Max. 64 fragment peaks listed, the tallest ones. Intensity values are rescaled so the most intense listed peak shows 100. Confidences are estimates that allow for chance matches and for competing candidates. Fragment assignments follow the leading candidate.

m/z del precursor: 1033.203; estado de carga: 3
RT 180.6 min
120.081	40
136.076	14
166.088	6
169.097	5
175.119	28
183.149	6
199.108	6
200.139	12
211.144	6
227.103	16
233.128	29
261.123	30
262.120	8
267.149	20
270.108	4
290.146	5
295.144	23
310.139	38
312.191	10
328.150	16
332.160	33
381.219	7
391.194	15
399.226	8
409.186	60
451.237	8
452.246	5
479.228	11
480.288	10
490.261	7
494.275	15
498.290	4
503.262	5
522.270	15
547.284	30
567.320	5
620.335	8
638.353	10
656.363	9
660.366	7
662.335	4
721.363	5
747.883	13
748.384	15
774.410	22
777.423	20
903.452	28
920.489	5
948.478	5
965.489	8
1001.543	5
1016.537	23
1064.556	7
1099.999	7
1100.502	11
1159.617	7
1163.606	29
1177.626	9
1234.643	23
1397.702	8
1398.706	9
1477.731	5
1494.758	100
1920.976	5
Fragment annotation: y1 +R at 175.119; y2 +D at 290.146; y3 +T at 391.194; y4 +V at 490.261; y5 +G at 547.284; y6 +L at 660.366; y7 +N at 774.410; y8 +E at 903.452; y9 +L at 1016.537; y10 +F at 1163.606; y11 +A at 1234.643; y12 +Y at 1397.702; y13 +P at 1494.758; y13++ at 747.883; y17 at 1920.976; b2 +FF at 295.144; b3 +N at 409.186; b4 +I at 522.270; b8 at 920.489; b11 +VSA at 1177.626; y13-NH3 at 1477.731; b9-H2O at 1001.543; b11-H2O at 1159.617; a2 at 267.149; a4 at 494.275; AP internal at 169.097; IP-CO internal at 183.149; PE-CO internal at 199.108; IP internal at 211.144; PE internal at 227.103; PY-CO internal at 233.128; PY internal at 261.123; FN internal at 262.120; PET-H2O internal at 310.139; PLT internal at 312.191; PET internal at 328.150; PYA internal at 332.160; PLTS internal at 399.226; PYAF internal at 479.228; PLTSV internal at 498.290; immonium F at 120.081; immonium Y at 136.076; y13++ M+1 at 748.384; y12 M+1 at 1398.706
Likeliest peptide: FFNIPLTSVSAPETVPYAFLENLGVTDR (confidence 99%)
Mods: none
Chemical formula: C144H217N33O43
Source protein: Uncharacterized protein (D9Q98_000265, A0A9D4TXW2)
Species: Chlorella vulgaris
Neutral mass: 3096.587 Da
Residues the ladder does not order: P5-S8, V9-A11, P12-V15

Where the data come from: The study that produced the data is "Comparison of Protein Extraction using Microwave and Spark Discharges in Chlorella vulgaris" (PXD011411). Source species: Chlorella vulgaris. Conditions of this sample: material: whole cells; treatment: spark discharge; extract: pellet; time: directly processed. Digest: trypsin. Note that the data were acquired on Q Exactive with HCD fragmentation.